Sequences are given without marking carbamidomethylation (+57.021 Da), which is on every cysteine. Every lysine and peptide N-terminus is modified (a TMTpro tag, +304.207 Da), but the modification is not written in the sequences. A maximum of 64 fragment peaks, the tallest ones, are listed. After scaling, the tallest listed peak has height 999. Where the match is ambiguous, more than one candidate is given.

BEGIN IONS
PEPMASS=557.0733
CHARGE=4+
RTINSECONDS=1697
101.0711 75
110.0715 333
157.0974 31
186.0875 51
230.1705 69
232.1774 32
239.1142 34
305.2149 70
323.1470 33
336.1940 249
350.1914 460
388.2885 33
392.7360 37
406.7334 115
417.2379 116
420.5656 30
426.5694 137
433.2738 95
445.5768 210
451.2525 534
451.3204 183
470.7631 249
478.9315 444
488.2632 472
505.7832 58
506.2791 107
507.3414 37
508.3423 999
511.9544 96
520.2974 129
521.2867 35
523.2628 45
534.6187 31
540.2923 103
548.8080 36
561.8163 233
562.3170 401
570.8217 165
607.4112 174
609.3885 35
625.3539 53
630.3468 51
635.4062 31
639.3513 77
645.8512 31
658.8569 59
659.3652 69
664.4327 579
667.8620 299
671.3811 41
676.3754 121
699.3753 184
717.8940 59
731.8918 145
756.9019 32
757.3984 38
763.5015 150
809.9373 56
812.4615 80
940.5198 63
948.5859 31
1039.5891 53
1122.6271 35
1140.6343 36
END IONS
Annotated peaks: 451.3204: y1, 508.3423: y2, 607.4112: y3, 664.4327: y4, 763.5015: y5, 948.5859: y7, 433.2738: b1, 562.3170: b2, 699.3753: b3, 350.1914: b3++, 812.4615: b4, 406.7334: b4++, 940.5198: b5, 470.7631: b5++, 1039.5891: b6, 520.2974: b6++, 1140.6343: b7, 570.8217: b7++, 639.3513: b8++, 426.5694: b8+++, 667.8620: b9++, 445.5768: b9+++, 731.8918: b10++, 488.2632: b10+++, 521.2867: b11+++, 809.9373: b12++, 540.2923: b12+++, 1122.6271: b7-H2O, 561.8163: b7-H2O++, 630.3468: b8-H2O++, 658.8569: b9-H2O++, 671.3811: a3, 157.0974: int(VG), 186.0875: int(GQ), 239.1142: int(TH), 323.1470: int(HGQ), 101.0711: imm(Q), 110.0715: imm(H), 305.2149: tag ion
Proposed peptide: QEHIQVTHGQVGVGK - 99%
Mods: only the fixed ones; Matched intensity: 74%; Bond coverage: 14 of 14; Source protein: Titin (Ttn, A2ASS6); Organism: Mus musculus; Residues whose order the peaks leave open: none

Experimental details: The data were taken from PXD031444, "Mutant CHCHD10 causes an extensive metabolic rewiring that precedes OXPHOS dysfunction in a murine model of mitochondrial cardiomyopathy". Biological source: Mus musculus. The sample was digested using trypsin. Note that the data were acquired on Orbitrap Fusion Lumos with HCD fragmentation.